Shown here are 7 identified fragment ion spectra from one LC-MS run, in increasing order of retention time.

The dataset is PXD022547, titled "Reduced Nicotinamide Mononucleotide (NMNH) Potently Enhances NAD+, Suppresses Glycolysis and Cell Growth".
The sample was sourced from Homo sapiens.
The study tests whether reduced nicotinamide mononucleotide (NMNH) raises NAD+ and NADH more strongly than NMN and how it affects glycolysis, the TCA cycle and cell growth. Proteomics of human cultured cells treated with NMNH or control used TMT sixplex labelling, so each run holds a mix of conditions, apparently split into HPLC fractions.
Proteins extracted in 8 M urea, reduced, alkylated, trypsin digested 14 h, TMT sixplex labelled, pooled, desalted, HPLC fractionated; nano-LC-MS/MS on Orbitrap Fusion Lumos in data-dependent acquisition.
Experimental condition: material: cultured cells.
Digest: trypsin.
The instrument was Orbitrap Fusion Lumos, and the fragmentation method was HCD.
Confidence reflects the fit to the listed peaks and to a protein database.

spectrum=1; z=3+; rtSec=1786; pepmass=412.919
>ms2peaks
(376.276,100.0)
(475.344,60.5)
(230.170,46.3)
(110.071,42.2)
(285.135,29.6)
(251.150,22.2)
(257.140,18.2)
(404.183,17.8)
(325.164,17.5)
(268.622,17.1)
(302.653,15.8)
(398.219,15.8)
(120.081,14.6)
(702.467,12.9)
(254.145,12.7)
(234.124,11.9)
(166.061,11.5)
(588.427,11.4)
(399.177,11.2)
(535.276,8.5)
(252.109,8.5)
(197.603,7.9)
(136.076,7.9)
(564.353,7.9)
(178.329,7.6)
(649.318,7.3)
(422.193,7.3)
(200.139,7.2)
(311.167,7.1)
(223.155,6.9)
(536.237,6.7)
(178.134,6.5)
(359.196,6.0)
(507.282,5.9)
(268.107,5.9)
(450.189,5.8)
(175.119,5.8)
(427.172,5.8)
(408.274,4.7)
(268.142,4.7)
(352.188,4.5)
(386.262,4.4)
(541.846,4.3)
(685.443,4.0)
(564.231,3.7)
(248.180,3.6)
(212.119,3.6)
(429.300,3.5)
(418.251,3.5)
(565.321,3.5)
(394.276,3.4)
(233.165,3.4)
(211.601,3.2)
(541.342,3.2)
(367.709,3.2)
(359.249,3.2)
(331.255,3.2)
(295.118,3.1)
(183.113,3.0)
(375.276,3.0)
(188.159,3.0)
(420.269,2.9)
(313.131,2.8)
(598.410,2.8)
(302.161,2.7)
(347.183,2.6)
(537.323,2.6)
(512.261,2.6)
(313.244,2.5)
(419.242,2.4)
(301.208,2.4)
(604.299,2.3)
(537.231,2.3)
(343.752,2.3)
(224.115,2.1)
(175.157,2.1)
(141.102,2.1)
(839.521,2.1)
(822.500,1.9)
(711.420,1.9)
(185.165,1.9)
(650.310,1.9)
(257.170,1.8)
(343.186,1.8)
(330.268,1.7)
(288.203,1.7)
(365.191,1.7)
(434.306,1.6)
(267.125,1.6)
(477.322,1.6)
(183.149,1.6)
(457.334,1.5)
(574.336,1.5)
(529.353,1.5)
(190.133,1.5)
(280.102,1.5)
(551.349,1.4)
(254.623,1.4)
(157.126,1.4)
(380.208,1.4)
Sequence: LHFHNLVK[TMT6plex]
Probability correct: 99%
Identified fragments: 110.07: imm H | 120.08: imm F | 223.16: a2 | 224.12: HN-CO internal | 230.17: cleaved tag | 251.15: b2 | 252.11: HN internal | 257.14: HF-CO internal | 268.14: b4^2 | 285.14: HF internal | 325.16: b5^2 | 359.25: y1-NH3 | 365.19: HNL internal | 376.28: y1 | 380.21: b3-H2O | 398.22: b3 | 399.18: FHN internal | 420.27: y5^2 | 422.19: HFH internal | 457.33: y2-H2O | 475.34: y2 | 507.28: a4 | 512.26: FHNL internal | 535.28: b4 | 536.24: HFHN internal | 588.43: y3 | 649.32: b5 | 685.44: y4-NH3 | 702.47: y4 | 822.50: y5-NH3 | 839.52: y5

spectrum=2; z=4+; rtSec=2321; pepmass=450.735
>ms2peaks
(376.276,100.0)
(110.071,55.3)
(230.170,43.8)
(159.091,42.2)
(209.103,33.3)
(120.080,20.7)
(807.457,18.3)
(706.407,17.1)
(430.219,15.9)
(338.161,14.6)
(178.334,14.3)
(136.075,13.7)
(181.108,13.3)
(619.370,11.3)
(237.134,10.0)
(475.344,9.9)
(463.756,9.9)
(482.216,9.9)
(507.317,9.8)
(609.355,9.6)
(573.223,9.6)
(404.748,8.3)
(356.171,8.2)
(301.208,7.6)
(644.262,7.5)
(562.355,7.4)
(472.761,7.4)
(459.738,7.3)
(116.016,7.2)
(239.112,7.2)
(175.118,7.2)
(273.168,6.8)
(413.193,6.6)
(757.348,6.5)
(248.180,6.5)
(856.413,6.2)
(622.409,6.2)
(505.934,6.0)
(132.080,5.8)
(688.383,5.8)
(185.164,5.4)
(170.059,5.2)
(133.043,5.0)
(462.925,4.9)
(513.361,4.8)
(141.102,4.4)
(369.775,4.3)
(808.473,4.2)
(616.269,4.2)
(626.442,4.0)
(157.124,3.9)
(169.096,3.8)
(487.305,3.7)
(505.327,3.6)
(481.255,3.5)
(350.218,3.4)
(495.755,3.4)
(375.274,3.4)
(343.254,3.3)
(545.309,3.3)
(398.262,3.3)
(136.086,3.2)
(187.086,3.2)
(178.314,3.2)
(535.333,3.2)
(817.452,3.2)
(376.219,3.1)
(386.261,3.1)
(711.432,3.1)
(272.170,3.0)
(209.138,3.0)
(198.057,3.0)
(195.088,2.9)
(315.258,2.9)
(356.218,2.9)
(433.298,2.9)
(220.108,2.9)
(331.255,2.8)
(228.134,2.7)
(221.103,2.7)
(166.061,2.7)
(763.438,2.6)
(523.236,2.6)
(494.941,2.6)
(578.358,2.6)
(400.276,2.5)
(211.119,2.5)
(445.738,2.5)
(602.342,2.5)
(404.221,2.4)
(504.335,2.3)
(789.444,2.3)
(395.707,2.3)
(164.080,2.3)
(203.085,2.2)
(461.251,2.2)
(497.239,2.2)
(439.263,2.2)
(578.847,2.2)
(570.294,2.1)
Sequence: HAFGC[Carbamidomethyl]ALVHTSGWK[TMT6plex]
Probability correct: 99%
Identified fragments: 110.07: imm H | 120.08: imm F | 133.04: imm C(cam) | 159.09: imm W | 181.11: a2 | 209.10: b2 | 209.14: VH-CO internal | 211.12: HT-CO internal | 221.10: HT-H2O internal | 230.17: cleaved tag | 237.13: VH internal | 239.11: HT internal | 273.17: y2-NH3^2 | 338.16: b3-H2O | 350.22: LVH internal | 356.17: b3 | 376.28: y1 | 413.19: b4 | 463.76: y6-H2O^2 | 472.76: y6^2 | 497.24: b9^2 | 562.36: y2 | 573.22: b5 | 616.27: a6 | 644.26: b6 | 706.41: y4 | 757.35: b7 | 789.44: y5-H2O | 807.46: y5 | 856.41: b8

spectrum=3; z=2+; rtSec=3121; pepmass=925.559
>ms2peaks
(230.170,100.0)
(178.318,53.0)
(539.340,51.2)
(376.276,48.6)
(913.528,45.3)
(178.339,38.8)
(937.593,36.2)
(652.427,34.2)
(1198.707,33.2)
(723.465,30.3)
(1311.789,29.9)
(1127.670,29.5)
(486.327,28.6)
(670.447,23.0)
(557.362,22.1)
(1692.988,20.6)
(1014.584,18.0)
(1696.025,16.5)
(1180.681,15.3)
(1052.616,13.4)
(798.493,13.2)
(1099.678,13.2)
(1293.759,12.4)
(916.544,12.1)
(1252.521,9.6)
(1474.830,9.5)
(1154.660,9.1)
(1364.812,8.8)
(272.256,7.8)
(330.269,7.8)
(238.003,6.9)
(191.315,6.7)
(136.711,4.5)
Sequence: K[TMT6plex]QALQDTLALYK[TMT6plex]
Probability correct: 95%
Identified fragments: 230.17: cleaved tag | 330.27: a1 | 376.28: y1 | 486.33: b2 | 539.34: y2 | 557.36: b3 | 652.43: y3 | 670.45: b4 | 723.47: y4 | 798.49: b5 | 913.53: b6 | 916.54: parent-H2O^2 | 937.59: y6 | 1014.58: b7 | 1052.62: y7 | 1127.67: b8 | 1180.68: y8 | 1198.71: b9 | 1293.76: y9 | 1311.79: b10 | 1364.81: y10 | 1474.83: b11

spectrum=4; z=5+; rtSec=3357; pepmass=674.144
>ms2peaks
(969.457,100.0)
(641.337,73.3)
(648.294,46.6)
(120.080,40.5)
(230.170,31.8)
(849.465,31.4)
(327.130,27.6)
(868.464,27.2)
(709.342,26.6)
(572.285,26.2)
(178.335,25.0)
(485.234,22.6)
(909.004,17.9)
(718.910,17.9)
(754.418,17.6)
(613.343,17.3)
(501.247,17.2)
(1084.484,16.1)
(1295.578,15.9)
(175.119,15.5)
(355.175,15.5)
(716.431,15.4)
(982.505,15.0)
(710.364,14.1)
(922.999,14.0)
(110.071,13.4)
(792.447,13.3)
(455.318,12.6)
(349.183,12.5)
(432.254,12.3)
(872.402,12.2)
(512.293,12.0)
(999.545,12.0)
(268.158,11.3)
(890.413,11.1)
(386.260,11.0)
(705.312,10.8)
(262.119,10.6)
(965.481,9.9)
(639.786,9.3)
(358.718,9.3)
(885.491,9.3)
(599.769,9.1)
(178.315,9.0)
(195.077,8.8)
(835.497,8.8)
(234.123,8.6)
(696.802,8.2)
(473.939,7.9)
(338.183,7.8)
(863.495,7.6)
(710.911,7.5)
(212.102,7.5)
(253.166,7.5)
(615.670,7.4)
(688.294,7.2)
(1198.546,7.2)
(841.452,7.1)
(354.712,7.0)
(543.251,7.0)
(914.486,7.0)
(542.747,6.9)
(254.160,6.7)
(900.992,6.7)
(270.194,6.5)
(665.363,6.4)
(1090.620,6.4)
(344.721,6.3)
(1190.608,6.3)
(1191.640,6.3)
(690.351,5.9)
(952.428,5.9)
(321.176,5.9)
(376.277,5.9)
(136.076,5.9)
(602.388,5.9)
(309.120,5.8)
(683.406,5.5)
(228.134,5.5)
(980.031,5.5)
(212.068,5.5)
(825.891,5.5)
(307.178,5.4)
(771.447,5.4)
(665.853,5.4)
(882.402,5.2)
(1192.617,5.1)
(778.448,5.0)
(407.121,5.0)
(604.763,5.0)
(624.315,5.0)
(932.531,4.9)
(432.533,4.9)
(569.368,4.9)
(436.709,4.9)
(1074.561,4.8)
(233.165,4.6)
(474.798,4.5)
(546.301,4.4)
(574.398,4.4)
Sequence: IRQNEINNPK[TMT6plex]FNFLNPNDPYHAYYR
Probability correct: 99%
Identified fragments: 110.07: imm H | 120.08: imm F | 136.08: imm Y | 175.12: y1 | 212.10: NP internal | 228.13: IN internal | 230.17: cleaved tag | 234.12: FN-CO internal | 253.17: b2-NH3 | 262.12: FN internal | 270.19: b2 | 321.18: b5^2 | 327.13: PND internal | 338.18: y2 | 355.18: y5^2 | 432.53: y10^3 | 436.71: y6^2 | 455.32: PK[TMT6plex] internal | 485.23: y7^2 | 501.25: y3 | 512.29: b4 | 542.75: y8^2 | 543.25: y8^2 M+1 | 572.29: y4 | 599.77: y9^2 | 602.39: PK[TMT6plex]F internal | 613.34: a5 | 615.67: b13^3 | 624.32: b5-NH3 | 639.79: y10-NH3^2 | 641.34: b5 | 648.29: y10^2 | 683.41: NNPK[TMT6plex] internal | 696.80: y11-NH3^2 | 705.31: y11^2 | 709.34: y5 | 716.43: NPK[TMT6plex]F internal | 718.91: b10^2 | 754.42: b6 | 792.45: b11^2 | 849.47: b12^2 | 863.50: PK[TMT6plex]FNF internal | 868.46: b7 | 872.40: y6 | 914.49: b13-NH3^2 | 923.00: b13^2 | 952.43: y7-NH3 | 965.48: b8-NH3 | 969.46: y7 | 982.51: b8 | 1084.48: y8 | 1190.61: b18-H2O^2 | 1198.55: y9 | 1295.58: y10

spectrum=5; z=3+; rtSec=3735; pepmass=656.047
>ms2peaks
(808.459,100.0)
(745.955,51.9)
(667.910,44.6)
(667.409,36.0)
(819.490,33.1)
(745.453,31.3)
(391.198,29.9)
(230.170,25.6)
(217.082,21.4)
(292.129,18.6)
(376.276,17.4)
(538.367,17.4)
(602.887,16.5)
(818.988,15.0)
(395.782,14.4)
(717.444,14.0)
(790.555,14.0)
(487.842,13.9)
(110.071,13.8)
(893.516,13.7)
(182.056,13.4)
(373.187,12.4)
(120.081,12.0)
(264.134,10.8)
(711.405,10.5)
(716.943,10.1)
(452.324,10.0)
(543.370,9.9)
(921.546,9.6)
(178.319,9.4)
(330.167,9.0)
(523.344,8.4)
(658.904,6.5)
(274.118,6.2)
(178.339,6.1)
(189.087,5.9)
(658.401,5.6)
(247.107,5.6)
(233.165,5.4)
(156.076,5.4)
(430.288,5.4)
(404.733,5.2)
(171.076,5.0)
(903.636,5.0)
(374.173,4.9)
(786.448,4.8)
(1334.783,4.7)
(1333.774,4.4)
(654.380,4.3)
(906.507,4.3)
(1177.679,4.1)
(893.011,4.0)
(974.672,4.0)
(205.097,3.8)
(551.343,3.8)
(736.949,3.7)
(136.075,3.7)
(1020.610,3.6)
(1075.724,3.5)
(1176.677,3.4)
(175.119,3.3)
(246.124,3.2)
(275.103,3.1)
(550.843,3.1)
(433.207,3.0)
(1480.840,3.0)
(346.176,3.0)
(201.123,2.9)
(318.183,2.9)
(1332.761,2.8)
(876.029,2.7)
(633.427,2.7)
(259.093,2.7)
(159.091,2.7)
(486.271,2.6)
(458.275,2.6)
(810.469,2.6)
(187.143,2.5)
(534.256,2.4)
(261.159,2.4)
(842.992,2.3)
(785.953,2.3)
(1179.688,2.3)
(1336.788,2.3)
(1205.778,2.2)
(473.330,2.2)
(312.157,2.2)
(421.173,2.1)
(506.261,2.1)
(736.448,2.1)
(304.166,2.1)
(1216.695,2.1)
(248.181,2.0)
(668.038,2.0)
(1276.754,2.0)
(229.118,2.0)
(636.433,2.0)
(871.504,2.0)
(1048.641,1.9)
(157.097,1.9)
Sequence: TDIFGVEETAIGK[TMT6plex]K[TMT6plex]
Probability correct: 99%
Identified fragments: 120.08: imm F | 189.09: a2 | 217.08: b2 | 230.17: cleaved tag | 304.17: FGV internal | 312.16: b3-H2O | 318.18: IFG internal | 330.17: b3 | 376.28: y1 | 395.78: y3^2 | 433.21: DIFG internal | 452.32: y4^2 | 487.84: y5^2 | 506.26: a5 | 534.26: b5 | 538.37: y6^2 | 602.89: y7^2 | 658.40: y8-H2O^2 | 658.90: y8-H2O^2 M+1 | 667.41: y8^2 | 667.91: y8^2 M+1 | 716.94: y9^2 | 717.44: y9^2 M+1 | 736.45: y10-H2O^2 | 736.95: y10-H2O^2 M+1 | 745.45: y10^2 | 745.96: y10^2 M+1 | 790.56: y3 | 810.47: y11-NH3^2 | 818.99: y11^2 | 903.64: y4 | 974.67: y5 | 1075.72: y6

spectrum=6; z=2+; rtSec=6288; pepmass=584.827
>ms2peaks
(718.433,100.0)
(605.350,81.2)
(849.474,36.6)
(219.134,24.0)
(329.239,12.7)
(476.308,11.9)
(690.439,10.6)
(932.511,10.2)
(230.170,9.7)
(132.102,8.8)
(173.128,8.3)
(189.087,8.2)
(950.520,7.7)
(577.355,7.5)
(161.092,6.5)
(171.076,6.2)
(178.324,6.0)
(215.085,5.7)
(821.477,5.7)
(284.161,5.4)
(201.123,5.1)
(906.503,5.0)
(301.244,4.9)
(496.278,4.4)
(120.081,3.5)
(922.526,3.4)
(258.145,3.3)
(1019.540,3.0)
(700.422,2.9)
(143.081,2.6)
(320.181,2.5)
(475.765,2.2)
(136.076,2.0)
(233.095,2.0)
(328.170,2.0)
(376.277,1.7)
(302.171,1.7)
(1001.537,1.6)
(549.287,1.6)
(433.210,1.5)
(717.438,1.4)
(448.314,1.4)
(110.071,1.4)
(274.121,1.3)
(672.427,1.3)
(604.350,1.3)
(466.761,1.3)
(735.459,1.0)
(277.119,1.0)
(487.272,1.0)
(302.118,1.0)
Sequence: [TMT6plex]-VFELMTSL
Probability correct: 99%
Identified fragments: 120.08: imm F | 132.10: y1 | 161.09: TS-CO internal | 171.08: TS-H2O internal | 189.09: TS internal | 201.12: y2-H2O | 215.09: MT-H2O internal | 219.13: y2 | 230.17: cleaved tag | 233.10: MT internal | 277.12: FE internal | 301.24: a1 | 302.17: y3-H2O | 320.18: y3 | 329.24: b1 | 433.21: y4-H2O | 448.31: a2 | 476.31: b2 | 577.36: a3 | 605.35: b3 | 690.44: a4 | 700.42: b4-H2O | 718.43: b4 | 821.48: a5 | 849.47: b5 | 922.53: a6 | 932.51: b6-H2O | 950.52: b6 | 1019.54: b7-H2O

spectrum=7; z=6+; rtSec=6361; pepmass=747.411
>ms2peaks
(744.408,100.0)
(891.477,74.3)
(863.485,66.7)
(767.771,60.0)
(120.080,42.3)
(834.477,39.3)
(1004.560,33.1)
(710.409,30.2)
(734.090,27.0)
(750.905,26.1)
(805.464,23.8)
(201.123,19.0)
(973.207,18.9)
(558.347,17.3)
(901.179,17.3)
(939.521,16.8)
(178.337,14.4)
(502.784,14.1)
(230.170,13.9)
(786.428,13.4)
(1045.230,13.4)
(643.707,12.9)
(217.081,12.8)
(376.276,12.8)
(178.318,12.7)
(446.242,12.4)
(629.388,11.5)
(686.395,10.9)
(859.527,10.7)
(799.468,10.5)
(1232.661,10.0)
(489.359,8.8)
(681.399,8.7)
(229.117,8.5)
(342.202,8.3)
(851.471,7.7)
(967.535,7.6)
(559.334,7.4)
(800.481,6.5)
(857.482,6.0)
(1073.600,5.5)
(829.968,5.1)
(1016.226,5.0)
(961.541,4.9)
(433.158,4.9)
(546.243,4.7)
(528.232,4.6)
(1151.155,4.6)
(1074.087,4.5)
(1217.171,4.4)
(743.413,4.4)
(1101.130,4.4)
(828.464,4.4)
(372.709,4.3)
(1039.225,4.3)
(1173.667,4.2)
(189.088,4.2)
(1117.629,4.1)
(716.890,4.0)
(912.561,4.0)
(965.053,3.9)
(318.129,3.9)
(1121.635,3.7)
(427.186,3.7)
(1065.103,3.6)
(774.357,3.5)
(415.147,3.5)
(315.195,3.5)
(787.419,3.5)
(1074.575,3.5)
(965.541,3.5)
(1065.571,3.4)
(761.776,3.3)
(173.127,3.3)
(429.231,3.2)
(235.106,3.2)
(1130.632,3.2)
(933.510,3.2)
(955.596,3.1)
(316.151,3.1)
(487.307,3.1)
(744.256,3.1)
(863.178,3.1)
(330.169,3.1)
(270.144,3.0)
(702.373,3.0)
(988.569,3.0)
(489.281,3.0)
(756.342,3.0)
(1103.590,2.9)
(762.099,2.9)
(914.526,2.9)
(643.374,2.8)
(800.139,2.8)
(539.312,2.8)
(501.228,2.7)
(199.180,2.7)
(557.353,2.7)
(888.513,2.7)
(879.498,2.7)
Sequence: [TMT6plex]-LGSAADFLLDISETDLSSLTASIK[TMT6plex]APSGRDEPC[Carbamidomethyl]LLK[TMT6plex] via the M+1 peak
Probability correct: 99%
Identified fragments: 120.08: imm F | 173.13: IS-CO internal | 189.09: SE-CO internal | 201.12: IS internal | 217.08: SE internal | 229.12: LD internal | 230.17: cleaved tag | 316.15: DIS internal | 318.13: SET internal | 342.20: LLD internal | 376.28: y1 | 429.23: LDIS internal | 433.16: SETD internal | 487.31: b3 | 489.36: y2 | 558.35: b4 | 643.71: y13^3 | 681.40: y14^3 | 702.37: y10^2 | 710.41: y15^3 | 734.09: y16^3 | 744.41: b6 | 750.91: y11^2 | 767.77: y17^3 | 786.43: y12^2 | 805.46: y18^3 | 834.48: y19^3 | 859.53: y5 | 863.49: y20^3 | 891.48: b7 | 901.18: y21^3 | 939.52: y22^3 | 965.05: y13^2 | 973.21: y23^3 | 988.57: y6 | 1004.56: b8 | 1016.23: y24^3 | 1045.23: y25^3 | 1065.10: y15^2 | 1103.59: y7 | 1151.16: y17^2 | 1232.66: b10